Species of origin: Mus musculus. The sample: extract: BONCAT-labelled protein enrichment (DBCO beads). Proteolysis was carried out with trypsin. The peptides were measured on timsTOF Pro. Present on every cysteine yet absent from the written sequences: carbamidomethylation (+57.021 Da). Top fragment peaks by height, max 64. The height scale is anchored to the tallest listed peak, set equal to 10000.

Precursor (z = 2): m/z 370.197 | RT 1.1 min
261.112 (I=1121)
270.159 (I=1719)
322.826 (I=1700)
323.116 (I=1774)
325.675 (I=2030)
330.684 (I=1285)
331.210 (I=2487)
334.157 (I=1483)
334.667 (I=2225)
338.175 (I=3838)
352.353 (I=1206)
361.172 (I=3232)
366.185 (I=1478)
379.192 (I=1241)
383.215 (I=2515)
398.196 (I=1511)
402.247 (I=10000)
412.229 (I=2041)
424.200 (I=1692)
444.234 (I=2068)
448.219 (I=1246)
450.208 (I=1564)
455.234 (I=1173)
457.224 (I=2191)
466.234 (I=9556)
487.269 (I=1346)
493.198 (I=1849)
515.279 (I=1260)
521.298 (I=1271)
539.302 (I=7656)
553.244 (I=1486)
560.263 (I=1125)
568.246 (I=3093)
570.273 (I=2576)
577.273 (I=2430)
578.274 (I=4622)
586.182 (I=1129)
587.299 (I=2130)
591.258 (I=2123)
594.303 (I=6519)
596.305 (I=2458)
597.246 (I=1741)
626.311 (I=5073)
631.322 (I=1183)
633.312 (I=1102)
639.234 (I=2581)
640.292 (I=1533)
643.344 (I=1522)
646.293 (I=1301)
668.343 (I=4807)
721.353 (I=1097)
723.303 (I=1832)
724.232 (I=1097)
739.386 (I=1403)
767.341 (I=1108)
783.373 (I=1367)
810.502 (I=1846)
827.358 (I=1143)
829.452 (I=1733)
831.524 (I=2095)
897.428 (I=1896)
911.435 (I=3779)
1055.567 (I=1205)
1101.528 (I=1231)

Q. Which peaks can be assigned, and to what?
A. [(331.210, "y3 +GVR"), (402.247, "y4 +A"), (539.302, "y5 +H"), (270.159, "y5++"), (668.343, "y6 +E"), (325.675, "y6-H2O++"), (739.386, "precursor")]

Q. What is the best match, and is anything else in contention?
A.
1. AEHAGVR, fairly confident